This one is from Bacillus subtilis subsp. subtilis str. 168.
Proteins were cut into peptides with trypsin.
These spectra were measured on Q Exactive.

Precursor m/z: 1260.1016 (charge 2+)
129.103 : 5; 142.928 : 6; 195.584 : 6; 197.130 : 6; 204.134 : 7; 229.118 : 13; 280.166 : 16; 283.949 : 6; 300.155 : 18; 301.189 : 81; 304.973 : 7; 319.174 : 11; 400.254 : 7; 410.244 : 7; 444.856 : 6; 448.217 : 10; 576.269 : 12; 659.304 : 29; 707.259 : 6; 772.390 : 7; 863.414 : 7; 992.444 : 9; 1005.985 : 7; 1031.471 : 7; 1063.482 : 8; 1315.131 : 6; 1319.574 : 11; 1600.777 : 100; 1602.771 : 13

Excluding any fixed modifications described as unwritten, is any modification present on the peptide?
Yes. Present: oxidation on M8.

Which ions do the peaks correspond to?
y3 +SGR = 319.174; y4 +E = 448.217; y5 +Q = 576.269; y7 +TW = 863.414; y8 +E = 992.444; y9 +A = 1063.482; y11 +QQ = 1319.574; y14 +PAL = 1600.777; b2 +ID = 229.118; b3 +A = 300.155; b6 +VEM = 659.304; b7 +L = 772.390

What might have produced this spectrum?
IDAVEMLM(+15.99)PALQQAETWQESGR [high]

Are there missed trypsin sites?
The peptide contains none.

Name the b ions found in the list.
b2, b3, b6 and b7.

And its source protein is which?
Proline--tRNA ligase (proS, O31755), residues 64 to 85.